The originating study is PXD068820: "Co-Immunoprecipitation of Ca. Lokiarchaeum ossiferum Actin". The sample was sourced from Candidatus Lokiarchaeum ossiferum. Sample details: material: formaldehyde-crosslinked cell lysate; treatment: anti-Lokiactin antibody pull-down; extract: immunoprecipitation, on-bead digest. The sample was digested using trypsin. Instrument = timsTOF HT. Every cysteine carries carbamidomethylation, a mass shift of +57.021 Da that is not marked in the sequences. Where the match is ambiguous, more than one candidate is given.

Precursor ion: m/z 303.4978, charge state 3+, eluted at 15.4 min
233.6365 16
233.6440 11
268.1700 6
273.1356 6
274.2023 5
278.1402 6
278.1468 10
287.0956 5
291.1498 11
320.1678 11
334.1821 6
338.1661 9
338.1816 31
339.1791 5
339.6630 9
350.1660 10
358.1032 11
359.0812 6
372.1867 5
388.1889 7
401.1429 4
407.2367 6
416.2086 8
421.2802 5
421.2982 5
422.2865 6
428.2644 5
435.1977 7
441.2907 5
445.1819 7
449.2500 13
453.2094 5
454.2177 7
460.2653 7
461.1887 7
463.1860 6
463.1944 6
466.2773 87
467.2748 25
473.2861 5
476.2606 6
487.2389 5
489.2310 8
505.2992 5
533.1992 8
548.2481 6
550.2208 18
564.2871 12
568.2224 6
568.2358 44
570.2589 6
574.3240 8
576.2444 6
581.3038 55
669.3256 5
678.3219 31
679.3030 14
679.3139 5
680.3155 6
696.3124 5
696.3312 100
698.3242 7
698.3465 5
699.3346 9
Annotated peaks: 233.6440 [y3(2+)], 339.6630 [y5-H2O(2+)], 435.1977 [int(DYR)], 449.2500 [y3-NH3], 466.2773 [y3], 564.2871 [y4-NH3], 581.3038 [y4], 678.3219 [y5-H2O], 679.3030 [y5-NH3], 696.3312 [y5]
Possible peptides: {"VIDDYRK": "85%"}
Modified residues: none | Chemical formula: C40H65N11O13 | Mass error: -5.2 ppm | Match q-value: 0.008 | Protein: Tubulin-like protein CetZ (NEF87_000710, A0ABY6HLN7) | Organism: Candidatus Lokiarchaeum | Observed mass: 907.472 Da